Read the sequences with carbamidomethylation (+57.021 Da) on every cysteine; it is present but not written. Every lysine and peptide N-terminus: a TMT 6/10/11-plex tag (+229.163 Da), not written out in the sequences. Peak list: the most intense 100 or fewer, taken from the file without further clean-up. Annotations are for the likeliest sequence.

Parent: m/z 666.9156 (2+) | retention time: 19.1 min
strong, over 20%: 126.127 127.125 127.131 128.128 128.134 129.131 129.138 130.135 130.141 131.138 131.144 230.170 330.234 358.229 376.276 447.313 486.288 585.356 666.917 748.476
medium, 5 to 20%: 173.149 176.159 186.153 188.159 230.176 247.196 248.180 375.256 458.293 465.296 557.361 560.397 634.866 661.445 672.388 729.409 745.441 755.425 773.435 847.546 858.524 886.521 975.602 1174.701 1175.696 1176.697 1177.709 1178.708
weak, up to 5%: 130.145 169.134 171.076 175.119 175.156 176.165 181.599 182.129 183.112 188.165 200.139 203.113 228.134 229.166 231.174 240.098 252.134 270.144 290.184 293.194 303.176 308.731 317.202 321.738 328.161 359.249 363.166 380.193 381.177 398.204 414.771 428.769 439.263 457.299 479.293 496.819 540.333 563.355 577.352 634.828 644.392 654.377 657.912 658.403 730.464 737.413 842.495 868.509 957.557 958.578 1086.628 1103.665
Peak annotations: y1 = 376.276, y2 = 447.313, y3 = 560.397, y4 = 661.445, y5 = 748.476, y6 = 847.546, y7 = 975.602, b1 = 358.229, b2 = 486.288, b3 = 585.356, b4 = 672.388, b5 = 773.435, b6 = 886.521, b7 = 957.557, y1-17 = 359.249, y5-18 = 730.464, y7-17 = 958.578, b4-18 = 654.377, b5-18 = 755.425, b6-18 = 868.509, a1 = 330.234, a2 = 458.293, a3 = 557.361, a4 = 644.392, a5 = 745.441, a6 = 858.524, parent-18^2+ = 657.912, parent-17^2+ = 658.403, parent^2+ = 666.917, internal QV-28 = 200.139, internal QV = 228.134, cleaved tag = 230.170, tag reporter = 126.127, tag reporter = 127.125, tag reporter = 127.131, tag reporter = 128.128, tag reporter = 128.134, tag reporter = 129.131, tag reporter = 129.138, tag reporter = 130.135, tag reporter = 130.141, tag reporter = 130.145, tag reporter = 131.138, tag reporter = 131.144, cleaved tag isotope = 231.174
Potential peptides:
1) QQVSTIAK [0.99]
Modifications: only the fixed ones | Calculated monoisotopic mass: 1331.8178 Da | Intensity explained: 85% | Cleavages seen: 7 of 7 | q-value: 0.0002 | Protein: Cholesterol transporter ABCA5 (Abca5, Q8CF82)

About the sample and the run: Biological source: Rattus norvegicus. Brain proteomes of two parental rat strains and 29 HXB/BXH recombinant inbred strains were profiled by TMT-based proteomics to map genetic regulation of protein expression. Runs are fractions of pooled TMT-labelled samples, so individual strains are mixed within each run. Recorded for this sample: material: whole brain. The proteins had been digested by trypsin. MS/MS on Orbitrap Fusion, fragmentation by HCD.